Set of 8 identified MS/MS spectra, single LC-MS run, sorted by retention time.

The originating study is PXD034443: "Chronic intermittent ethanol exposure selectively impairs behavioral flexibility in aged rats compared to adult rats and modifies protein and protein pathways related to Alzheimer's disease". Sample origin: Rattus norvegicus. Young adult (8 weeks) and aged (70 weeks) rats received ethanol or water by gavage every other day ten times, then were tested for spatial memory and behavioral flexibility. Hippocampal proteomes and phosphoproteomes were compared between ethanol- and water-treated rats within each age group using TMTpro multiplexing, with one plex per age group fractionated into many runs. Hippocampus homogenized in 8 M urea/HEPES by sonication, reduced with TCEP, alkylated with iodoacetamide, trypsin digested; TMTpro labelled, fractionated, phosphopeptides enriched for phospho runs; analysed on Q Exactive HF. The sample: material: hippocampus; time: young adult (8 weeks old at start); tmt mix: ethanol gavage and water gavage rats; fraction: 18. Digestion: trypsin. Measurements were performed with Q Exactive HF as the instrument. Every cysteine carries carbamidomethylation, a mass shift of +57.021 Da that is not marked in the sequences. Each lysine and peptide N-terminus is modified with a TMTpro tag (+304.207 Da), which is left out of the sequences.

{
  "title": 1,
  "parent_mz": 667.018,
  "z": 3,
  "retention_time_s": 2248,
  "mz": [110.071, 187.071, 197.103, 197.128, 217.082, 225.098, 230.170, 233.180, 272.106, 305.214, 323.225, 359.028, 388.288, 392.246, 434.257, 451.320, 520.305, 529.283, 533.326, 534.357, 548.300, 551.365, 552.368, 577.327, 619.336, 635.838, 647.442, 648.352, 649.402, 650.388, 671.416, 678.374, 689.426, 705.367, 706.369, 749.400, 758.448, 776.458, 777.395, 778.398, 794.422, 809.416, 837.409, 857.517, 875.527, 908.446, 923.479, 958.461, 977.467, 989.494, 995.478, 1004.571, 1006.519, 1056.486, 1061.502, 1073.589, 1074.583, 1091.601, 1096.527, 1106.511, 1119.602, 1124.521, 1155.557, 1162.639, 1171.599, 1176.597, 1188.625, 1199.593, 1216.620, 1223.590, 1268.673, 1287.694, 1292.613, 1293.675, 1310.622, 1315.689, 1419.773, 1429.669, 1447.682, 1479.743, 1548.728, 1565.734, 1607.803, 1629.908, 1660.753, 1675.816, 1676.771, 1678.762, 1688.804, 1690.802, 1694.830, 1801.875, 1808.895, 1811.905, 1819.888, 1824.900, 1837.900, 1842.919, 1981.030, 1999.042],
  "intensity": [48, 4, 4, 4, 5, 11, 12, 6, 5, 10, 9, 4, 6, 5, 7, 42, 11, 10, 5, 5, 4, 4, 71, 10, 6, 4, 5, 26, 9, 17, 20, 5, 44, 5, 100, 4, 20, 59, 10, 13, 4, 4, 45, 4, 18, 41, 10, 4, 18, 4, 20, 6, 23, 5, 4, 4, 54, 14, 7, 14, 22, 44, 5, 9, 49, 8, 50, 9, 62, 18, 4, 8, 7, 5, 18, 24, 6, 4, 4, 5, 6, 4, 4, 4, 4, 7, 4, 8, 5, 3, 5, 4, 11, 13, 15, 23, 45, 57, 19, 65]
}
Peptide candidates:
1. SGAGEMASEVSHTK [almost certain]
Mods: only the fixed ones; Elemental formula: C71[13C]14H141N19[15N]4O29S; Bonds covered: 12 of 13
Annotated peaks: 451.320 y1; 552.368 y2; 689.426 y3; 776.458 y4; 875.527 y5; 1004.571 y6; 1091.601 y7; 1162.639 y8; 1293.675 y9; 1479.743 y11; 1607.803 y13; 392.246 b1; 520.305 b3; 577.327 b4; 706.369 b5; 837.409 b6; 908.446 b7; 995.478 b8; 1124.521 b9; 1223.590 b10; 1310.622 b11; 1447.682 b12; 1548.728 b13; 534.357 y2-H2O; 671.416 y3-H2O; 758.448 y4-H2O; 857.517 y5-H2O; 1073.589 y7-H2O; 1074.583 y7-NH3; 977.467 b8-H2O; 1106.511 b9-H2O; 1292.613 b11-H2O; 1429.669 b12-H2O; 678.374 a5; 809.416 a6; 1096.527 a9; 1999.042 parent; 187.071 internal GE; 197.103 internal SH-CO; 217.082 internal SE; 225.098 internal SH; 110.071 imm H; 305.214 whole tag

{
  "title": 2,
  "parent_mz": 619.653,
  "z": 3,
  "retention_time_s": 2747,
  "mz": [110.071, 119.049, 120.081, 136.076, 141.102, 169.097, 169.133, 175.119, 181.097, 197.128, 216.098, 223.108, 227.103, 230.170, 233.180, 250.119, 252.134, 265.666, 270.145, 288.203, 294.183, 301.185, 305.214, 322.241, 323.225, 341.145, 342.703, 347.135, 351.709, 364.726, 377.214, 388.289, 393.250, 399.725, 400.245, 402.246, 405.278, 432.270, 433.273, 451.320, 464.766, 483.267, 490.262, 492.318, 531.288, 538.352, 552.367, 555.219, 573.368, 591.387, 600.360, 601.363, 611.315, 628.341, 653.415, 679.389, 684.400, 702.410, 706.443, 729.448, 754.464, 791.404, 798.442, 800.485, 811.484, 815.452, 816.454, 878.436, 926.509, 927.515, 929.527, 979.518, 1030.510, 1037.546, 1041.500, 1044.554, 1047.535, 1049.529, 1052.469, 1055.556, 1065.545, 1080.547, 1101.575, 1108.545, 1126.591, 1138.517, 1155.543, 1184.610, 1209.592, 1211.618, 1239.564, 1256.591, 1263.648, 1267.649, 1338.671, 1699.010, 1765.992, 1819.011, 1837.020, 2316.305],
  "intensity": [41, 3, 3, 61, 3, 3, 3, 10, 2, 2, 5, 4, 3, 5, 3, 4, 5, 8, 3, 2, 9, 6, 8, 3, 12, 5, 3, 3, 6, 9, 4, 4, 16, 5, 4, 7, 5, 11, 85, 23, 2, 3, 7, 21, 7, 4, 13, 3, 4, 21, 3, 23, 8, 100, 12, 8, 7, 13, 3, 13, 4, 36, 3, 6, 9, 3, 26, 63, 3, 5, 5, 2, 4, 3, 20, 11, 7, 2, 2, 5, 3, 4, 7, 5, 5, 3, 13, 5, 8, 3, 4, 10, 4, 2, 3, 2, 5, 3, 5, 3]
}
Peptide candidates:
1. QPATNYSYPENIR [almost certain]
Mods: only the fixed ones; Elemental formula: C76[13C]7H126N20[15N]2O26; Bonds covered: 11 of 12
Annotated peaks: 175.119 y1; 288.203 y2; 402.246 y3; 531.288 y4; 628.341 y5; 791.404 y6; 878.436 y7; 1041.500 y8; 1155.543 y9; 1256.591 y10; 433.273 b1; 601.363 b3; 702.410 b4; 816.454 b5; 979.518 b6; 611.315 y5-NH3; 1138.517 y9-NH3; 1239.564 y10-NH3; 684.400 b4-H2O; 798.442 b5-H2O; 1049.529 b7-NH3; 405.278 a1; 573.368 a3; 141.102 internal PA-CO; 169.097 internal PA; 216.098 internal TN; 227.103 internal PE; 252.134 internal PAT-H2O; 270.145 internal PAT; 341.145 internal PEN; 136.076 imm Y; 305.214 whole tag

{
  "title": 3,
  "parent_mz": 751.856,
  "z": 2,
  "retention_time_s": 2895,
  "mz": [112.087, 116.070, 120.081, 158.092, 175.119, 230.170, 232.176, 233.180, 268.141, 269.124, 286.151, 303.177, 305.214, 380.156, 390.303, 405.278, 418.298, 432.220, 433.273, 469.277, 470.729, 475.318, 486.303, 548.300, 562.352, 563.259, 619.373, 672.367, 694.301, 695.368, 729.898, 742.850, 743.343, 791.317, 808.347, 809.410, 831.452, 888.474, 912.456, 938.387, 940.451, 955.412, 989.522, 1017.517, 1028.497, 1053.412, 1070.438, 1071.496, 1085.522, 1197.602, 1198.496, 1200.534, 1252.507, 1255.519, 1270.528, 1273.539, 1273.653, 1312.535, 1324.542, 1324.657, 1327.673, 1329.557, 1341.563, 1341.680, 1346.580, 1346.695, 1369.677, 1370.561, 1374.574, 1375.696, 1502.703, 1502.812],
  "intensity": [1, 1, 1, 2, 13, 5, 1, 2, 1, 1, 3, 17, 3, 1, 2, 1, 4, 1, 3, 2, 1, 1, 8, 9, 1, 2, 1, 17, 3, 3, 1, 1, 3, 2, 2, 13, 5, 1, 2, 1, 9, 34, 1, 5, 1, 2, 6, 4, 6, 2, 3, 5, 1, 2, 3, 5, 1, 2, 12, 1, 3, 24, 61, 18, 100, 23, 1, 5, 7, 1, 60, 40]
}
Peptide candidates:
1. QDFNMMEQR [almost certain]
Mods: only the fixed ones; Elemental formula: C56[13C]7H100N16[15N]2O20S2; Bonds covered: 8 of 8
Annotated peaks: 175.119 y1; 303.177 y2; 432.220 y3; 563.259 y4; 694.301 y5; 808.347 y6; 955.412 y7; 1070.438 y8; 433.273 b1; 548.300 b2; 695.368 b3; 809.410 b4; 940.451 b5; 1071.496 b6; 1200.534 b7; 158.092 y1-NH3; 286.151 y2-NH3; 791.317 y6-NH3; 938.387 y7-NH3; 1053.412 y8-NH3; 405.278 a1; 912.456 a5; 742.850 parent-H2O^2; 743.343 parent-NH3^2; 1502.703 parent; 112.087 imm R-NH3; 120.081 imm F; 305.214 whole tag
Apparently also in the isolation window: LGSGPDGEPTIR (2+, m/z 751.91): 475.318 b2; 486.303 y4; 562.352 b3; 619.373 b4; 672.367 y6; 831.452 b6; 888.474 b7; 1017.517 b8; 1028.497 y10; 1085.522 y11

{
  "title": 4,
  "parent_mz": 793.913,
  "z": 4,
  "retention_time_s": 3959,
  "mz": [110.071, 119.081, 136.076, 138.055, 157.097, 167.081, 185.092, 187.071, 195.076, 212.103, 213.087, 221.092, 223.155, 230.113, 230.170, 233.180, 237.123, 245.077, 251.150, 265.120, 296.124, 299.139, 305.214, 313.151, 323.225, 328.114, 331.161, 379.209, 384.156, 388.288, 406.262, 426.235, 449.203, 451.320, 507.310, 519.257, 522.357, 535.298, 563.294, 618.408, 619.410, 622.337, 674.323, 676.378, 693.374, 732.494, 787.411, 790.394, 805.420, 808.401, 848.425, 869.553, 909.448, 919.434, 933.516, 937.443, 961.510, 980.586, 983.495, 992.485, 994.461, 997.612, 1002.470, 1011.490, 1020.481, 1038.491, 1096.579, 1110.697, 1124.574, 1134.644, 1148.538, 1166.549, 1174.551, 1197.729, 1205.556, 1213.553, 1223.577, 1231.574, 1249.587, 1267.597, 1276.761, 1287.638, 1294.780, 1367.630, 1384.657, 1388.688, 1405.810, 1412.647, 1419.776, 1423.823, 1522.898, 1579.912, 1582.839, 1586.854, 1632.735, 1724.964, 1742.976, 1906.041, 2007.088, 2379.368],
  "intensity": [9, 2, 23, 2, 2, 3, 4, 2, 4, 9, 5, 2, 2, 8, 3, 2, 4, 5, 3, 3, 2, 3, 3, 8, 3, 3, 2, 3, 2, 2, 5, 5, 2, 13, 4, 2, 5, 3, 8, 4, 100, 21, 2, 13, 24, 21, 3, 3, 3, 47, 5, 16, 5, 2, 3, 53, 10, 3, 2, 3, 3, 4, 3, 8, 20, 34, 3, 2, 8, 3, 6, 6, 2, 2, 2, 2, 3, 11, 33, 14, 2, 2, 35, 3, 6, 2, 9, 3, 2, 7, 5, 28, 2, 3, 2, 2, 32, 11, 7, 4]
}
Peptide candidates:
1. TTDADETQTYYGVEPSLQHLPAK [almost certain]
Mods: only the fixed ones; Elemental formula: C128[13C]14H220N30[15N]4O47; Bonds covered: 22 of 22
Annotated peaks: 451.320 y1; 522.357 y2; 619.410 y3; 732.494 y4; 869.553 y5; 997.612 y6; 1110.697 y7; 1197.729 y8; 1294.780 y9; 1423.823 y10; 1522.898 y11; 1579.912 y12; 1742.976 y13; 1906.041 y14; 2007.088 y15; 406.262 b1; 507.310 b2; 622.337 b3; 693.374 b4; 808.401 b5; 937.443 b6; 1038.491 b7; 1166.549 b8; 1267.597 b9; 980.586 y6-NH3; 1276.761 y9-H2O; 1405.810 y10-H2O; 1724.964 y13-H2O; 790.394 b5-H2O; 919.434 b6-H2O; 1020.481 b7-H2O; 1148.538 b8-H2O; 1249.587 b9-H2O; 1412.647 b10-H2O; 1632.735 b12-H2O; 909.448 a6; 157.097 internal GV; 167.081 internal PS-H2O; 185.092 internal PS; 187.071 internal DA; 212.103 internal TQ-H2O; 221.092 internal YG; 223.155 internal HL-CO; 230.113 internal TQ; 237.123 internal TY-CO; 245.077 internal DE; 251.150 internal HL; 265.120 internal TY; 313.151 internal TQT-H2O; 331.161 internal TQT; 379.209 internal LQH; 384.156 internal YYG; 426.235 internal PSLQ; 449.203 internal YGVE; 563.294 internal PSLQH; 676.378 internal PSLQHL; 110.071 imm H; 136.076 imm Y; 305.214 whole tag

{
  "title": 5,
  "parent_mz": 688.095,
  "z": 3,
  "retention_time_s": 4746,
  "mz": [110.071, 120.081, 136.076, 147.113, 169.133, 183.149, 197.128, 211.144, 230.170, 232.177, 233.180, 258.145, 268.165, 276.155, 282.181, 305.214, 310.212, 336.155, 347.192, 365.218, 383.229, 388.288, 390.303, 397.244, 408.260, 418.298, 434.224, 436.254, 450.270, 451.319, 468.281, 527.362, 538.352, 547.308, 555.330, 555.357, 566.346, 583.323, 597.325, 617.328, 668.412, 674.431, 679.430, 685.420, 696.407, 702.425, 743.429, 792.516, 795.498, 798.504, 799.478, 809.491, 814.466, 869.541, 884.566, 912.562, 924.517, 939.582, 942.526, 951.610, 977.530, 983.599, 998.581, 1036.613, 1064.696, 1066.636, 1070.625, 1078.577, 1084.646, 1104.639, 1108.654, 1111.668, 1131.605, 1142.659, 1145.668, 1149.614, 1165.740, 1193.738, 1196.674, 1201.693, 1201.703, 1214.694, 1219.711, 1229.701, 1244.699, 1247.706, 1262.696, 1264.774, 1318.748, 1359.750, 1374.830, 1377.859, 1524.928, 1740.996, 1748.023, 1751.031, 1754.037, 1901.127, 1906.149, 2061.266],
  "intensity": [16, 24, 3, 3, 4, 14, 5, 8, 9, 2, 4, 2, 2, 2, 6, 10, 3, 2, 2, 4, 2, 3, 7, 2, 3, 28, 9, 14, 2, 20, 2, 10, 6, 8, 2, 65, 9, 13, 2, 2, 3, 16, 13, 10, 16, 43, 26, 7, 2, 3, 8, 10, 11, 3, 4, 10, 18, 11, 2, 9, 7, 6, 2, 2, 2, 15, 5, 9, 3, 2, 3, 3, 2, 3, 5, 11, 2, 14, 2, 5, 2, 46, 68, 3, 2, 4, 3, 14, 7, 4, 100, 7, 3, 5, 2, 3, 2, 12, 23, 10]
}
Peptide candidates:
1. KVDIEAIFSK [highly likely]
Mods: only the fixed ones; Elemental formula: C77[13C]21H163N15[15N]6O25; Bonds covered: 7 of 9
Annotated peaks: 451.319 y1; 538.352 y2; 685.420 y3; 798.504 y4; 869.541 y5; 998.581 y6; 1111.668 y7; 951.610 b3; 1064.696 b4; 1193.738 b5; 1264.774 b6; 1377.859 b7; 1524.928 b8; 1165.740 a5; 120.081 imm F; 305.214 whole tag

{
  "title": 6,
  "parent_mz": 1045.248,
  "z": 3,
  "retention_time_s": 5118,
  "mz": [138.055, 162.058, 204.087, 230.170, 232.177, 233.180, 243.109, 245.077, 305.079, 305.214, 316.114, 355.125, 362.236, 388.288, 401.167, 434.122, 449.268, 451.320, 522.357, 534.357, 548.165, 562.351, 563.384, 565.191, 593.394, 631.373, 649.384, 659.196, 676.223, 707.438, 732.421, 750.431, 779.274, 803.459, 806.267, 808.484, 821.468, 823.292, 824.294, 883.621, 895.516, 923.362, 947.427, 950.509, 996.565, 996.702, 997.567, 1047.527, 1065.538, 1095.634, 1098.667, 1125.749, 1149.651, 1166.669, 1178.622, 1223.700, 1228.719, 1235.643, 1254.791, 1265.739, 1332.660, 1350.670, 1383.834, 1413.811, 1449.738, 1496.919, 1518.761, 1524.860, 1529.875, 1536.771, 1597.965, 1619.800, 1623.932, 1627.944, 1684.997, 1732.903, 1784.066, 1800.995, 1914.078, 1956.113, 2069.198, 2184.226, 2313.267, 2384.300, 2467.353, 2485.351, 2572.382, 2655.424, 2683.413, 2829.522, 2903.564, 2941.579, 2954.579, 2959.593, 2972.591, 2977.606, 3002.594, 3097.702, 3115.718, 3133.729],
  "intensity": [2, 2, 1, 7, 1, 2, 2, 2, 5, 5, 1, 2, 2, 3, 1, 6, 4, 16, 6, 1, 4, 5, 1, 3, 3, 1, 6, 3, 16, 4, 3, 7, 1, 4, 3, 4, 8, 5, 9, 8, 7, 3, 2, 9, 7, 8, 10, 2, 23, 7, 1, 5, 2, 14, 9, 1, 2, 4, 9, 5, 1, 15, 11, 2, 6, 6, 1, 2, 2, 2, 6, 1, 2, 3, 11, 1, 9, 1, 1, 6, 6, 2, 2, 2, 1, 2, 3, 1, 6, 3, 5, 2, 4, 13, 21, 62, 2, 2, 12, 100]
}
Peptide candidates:
1. GSLSTAEDLGDVSTLEEELKK [almost certain]
Mods: only the fixed ones; Elemental formula: C117[13C]21H232N26[15N]6O48; Bonds covered: 20 of 20
Annotated peaks: 451.320 y1; 883.621 y2; 996.702 y3; 1125.749 y4; 1254.791 y5; 1383.834 y6; 1496.919 y7; 1597.965 y8; 1684.997 y9; 1784.066 y10; 1956.113 y12; 2069.198 y13; 2184.226 y14; 2313.267 y15; 2384.300 y16; 2485.351 y17; 2572.382 y18; 362.236 b1; 449.268 b2; 562.351 b3; 649.384 b4; 750.431 b5; 821.468 b6; 950.509 b7; 1065.538 b8; 1178.622 b9; 1235.643 b10; 1350.670 b11; 1449.738 b12; 1536.771 b13; 2683.413 b20; 2467.353 y17-H2O; 631.373 b4-H2O; 732.421 b5-H2O; 803.459 b6-H2O; 1047.527 b8-H2O; 1332.660 b11-H2O; 1518.761 b13-H2O; 1619.800 b14-H2O; 1732.903 b15-H2O; 534.357 a3; 2655.424 a20; 3133.729 parent; 316.114 internal AED; 401.167 internal DLGD; 305.214 whole tag

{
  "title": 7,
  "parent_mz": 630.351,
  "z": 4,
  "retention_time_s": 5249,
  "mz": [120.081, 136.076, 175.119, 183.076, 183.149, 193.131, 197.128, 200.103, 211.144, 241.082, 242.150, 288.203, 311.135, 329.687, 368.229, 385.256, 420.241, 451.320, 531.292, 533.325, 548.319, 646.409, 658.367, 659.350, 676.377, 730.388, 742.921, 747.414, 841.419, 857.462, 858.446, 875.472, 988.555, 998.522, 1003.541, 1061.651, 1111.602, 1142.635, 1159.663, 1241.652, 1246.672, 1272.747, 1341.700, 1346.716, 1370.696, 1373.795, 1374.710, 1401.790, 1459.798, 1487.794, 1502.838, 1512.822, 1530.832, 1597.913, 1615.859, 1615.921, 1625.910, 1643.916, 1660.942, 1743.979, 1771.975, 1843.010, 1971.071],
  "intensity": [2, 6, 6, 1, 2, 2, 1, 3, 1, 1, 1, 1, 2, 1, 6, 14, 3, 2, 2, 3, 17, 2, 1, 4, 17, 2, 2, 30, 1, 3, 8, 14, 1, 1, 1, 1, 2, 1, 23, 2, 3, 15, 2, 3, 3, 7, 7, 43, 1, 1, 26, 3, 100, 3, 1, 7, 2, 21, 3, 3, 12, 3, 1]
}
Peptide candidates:
1. DIILREDLEELQAQYPIR [almost certain]
Mods: only the fixed ones; Elemental formula: C106[13C]7H185N27[15N]2O35; Bonds covered: 14 of 17
Annotated peaks: 175.119 y1; 288.203 y2; 385.256 y3; 193.131 y3^2; 548.319 y4; 676.377 y5; 747.414 y6; 875.472 y7; 988.555 y8; 420.241 b1; 533.325 b2; 646.409 b3; 1159.663 b7; 1272.747 b8; 1401.790 b9; 1530.832 b10; 1643.916 b11; 1771.975 b12; 1843.010 b13; 1971.071 b14; 368.229 y3-NH3; 531.292 y4-NH3; 659.350 y5-NH3; 730.388 y6-NH3; 858.446 y7-NH3; 1142.635 b7-NH3; 1512.822 b10-H2O; 1625.910 b11-H2O; 1373.795 a9; 1502.838 a10; 1615.921 a11; 1743.979 a12; 183.149 internal PI-CO; 200.103 internal QA; 211.144 internal PI; 242.150 internal LQ; 136.076 imm Y

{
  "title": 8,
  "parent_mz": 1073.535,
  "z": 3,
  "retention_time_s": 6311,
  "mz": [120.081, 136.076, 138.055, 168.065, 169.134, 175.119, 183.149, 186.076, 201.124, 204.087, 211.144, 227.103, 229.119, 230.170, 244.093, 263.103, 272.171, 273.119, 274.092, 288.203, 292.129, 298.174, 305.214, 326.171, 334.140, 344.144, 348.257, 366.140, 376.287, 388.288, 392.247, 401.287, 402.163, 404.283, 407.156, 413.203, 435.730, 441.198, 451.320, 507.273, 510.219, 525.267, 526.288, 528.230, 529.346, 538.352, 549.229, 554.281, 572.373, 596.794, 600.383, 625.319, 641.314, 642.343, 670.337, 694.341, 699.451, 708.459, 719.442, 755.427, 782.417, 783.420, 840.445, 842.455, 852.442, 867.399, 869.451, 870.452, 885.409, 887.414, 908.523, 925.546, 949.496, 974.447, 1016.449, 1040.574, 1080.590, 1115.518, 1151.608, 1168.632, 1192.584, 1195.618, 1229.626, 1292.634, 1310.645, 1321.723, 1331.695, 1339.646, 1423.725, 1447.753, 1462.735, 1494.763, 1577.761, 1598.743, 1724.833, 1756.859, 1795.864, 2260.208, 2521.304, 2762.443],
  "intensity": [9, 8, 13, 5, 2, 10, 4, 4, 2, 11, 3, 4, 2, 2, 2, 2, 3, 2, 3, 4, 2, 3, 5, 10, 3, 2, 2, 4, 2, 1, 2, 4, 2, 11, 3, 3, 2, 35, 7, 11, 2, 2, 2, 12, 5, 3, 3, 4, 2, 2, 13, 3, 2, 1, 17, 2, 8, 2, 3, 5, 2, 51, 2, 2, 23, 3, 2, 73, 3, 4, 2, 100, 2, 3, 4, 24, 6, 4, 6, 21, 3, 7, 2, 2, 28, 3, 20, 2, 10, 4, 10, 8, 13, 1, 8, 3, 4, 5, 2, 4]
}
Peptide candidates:
1. SDYISPLDDLAFDMYQDPEVAQIIR [almost certain]
Mods: only the fixed ones; Elemental formula: C138[13C]7H221N31[15N]2O47S; Bonds covered: 22 of 24
Annotated peaks: 175.119 y1; 288.203 y2; 401.287 y3; 529.346 y4; 600.383 y5; 699.451 y6; 925.546 y8; 1040.574 y9; 1168.632 y10; 1331.695 y11; 1462.735 y12; 1577.761 y13; 1724.833 y14; 1795.864 y15; 392.247 b1; 507.273 b2; 670.337 b3; 783.420 b4; 870.452 b5; 1080.590 b7; 1195.618 b8; 1310.645 b9; 1423.725 b10; 1494.763 b11; 1756.859 b13; 908.523 y8-NH3; 1151.608 y10-NH3; 852.442 b5-H2O; 949.496 b6-H2O; 1292.634 b9-H2O; 642.343 a3; 755.427 a4; 842.455 a5; 183.149 internal PL-CO; 201.124 internal IS; 211.144 internal PL; 227.103 internal PE; 229.119 internal LD; 244.093 internal QD; 263.103 internal FD; 292.129 internal YQ; 298.174 internal ISP; 326.171 internal PLD; 334.140 internal AFD; 344.144 internal LDD; 407.156 internal YQD; 413.203 internal SPLD; 441.198 internal PLDD; 525.267 internal PEVAQ; 554.281 internal PLDDL; 625.319 internal PLDDLA; 120.081 imm F; 136.076 imm Y; 305.214 whole tag